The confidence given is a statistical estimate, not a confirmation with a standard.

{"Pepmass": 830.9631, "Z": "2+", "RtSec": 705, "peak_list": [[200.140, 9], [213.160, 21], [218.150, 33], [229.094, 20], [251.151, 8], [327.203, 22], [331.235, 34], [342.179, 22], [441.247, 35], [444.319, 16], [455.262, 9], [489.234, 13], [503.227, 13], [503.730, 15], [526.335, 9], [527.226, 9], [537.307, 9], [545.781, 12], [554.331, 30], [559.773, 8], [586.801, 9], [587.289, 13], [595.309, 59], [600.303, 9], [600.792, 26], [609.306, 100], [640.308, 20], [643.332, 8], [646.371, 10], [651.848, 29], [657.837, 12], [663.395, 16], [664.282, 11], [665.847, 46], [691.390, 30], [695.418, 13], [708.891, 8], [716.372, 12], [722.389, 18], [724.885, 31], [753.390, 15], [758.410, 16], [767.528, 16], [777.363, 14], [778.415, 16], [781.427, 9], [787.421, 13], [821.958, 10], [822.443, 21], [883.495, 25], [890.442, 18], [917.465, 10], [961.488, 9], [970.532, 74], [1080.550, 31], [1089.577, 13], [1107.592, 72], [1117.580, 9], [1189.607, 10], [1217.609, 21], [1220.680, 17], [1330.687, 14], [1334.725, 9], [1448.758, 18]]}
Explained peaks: {"218.150": "y2", "331.235": "y3", "444.319": "y4", "695.418": "y7", "883.495": "y9", "970.532": "y10", "1107.592": "y11", "1220.680": "y12", "1334.725": "y13", "1448.758": "y14", "724.885": "y14²⁺", "781.427": "y15²⁺", "213.160": "b2", "327.203": "b3", "441.247": "b4", "554.331": "b5", "691.390": "b6", "778.415": "b7", "1080.550": "b11", "1217.609": "b12", "609.306": "b12²⁺", "1330.687": "b13", "665.847": "b13²⁺", "722.389": "b14²⁺", "200.140": "y2-H2O", "1089.577": "y11-H2O", "545.781": "y11-NH3²⁺", "716.372": "y14-NH3²⁺", "537.307": "b5-NH3", "600.303": "b12-H2O²⁺", "600.792": "b12-NH3²⁺", "526.335": "a5", "663.395": "a6", "1189.607": "a12", "821.958": "precursor-H2O²⁺", "822.443": "precursor-NH3²⁺", "229.094": "internal-NN", "251.151": "internal-LH", "342.179": "internal-INN", "455.262": "internal-INNL"}
Rank 1: VINNLHSSTGGHLIAK (almost certain, 99%)
Modifications: none
Formula: C72H121N23O22
Calculated monoisotopic mass: 1659.9057 Da
Protein match: Apolipophorin isoform X1 (LOC113521068, A0A6J1X726)
Measured neutral mass: 1659.912 Da
Residues whose order the peaks leave open: S8-T9, A15-K16

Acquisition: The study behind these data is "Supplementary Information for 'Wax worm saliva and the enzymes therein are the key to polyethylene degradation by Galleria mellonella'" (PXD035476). Organism of origin: Galleria mellonella. Conditions of this sample: material: saliva; time: larva; medium: beeswax. The digestion used trypsin. These spectra were measured on Q Exactive HF.